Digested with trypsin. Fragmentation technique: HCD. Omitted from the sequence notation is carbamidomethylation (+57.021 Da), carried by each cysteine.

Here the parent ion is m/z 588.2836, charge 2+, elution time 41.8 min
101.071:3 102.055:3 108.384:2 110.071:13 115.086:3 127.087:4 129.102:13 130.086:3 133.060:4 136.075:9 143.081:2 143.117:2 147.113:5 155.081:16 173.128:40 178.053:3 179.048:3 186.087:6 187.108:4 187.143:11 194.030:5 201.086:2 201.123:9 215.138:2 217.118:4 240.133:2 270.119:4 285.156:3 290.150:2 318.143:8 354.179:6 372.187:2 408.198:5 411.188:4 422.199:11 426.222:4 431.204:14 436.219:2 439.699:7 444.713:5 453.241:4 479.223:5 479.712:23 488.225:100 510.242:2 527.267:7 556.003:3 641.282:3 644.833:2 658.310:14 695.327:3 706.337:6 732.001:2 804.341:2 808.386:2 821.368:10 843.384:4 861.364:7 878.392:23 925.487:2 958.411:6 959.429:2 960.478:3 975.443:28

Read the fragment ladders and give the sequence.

The precursor ion at m/z 588.2836 carries charge 2+, so its neutral mass is 1174.553 Da.

The y-ion series, read from the C-terminus, with a start of 19.018 (water plus a proton):
y1 133.060: +114.042 = N
y2 270.119: +137.059 = H
y3 426.222: +156.103 = R
y4 527.267: +101.045 = T
y5 658.310: +131.043 = M
y6 821.368: +163.058 = Y
y7 878.392: +57.024 = G
y8 975.443: +97.051 = P
Step from the final y ion to the whole peptide (MH+): 200.12 = maybe L/I + S, or T + V; order not shown

Reading, N- to C-terminus: (200.12 Da)PGYMTRHN (unresolved stretches are given as masses).

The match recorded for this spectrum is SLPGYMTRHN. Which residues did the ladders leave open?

200.12: SL, 200.116 by calculation
Peptide mass: 1174.555 Da (calculated).

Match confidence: firm
Labelled peaks:
110.07 → immonium H
127.09 → int PG-CO
133.06 → y1
136.08 → immonium Y
155.08 → int PG
173.13 → a2
201.12 → b2
270.12 → y2
318.14 → int PGY
411.19 → y6++
426.22 → y3
439.70 → y7++
479.22 → y8-H2O++
479.71 → y8-NH3++
488.23 → y8++
510.24 → y4-NH3
527.27 → y4
641.28 → y5-NH3
658.31 → y5
706.34 → int PGYMTR
804.34 → y6-NH3
821.37 → y6
861.36 → y7-NH3
878.39 → y7
958.41 → y8-NH3
975.44 → y8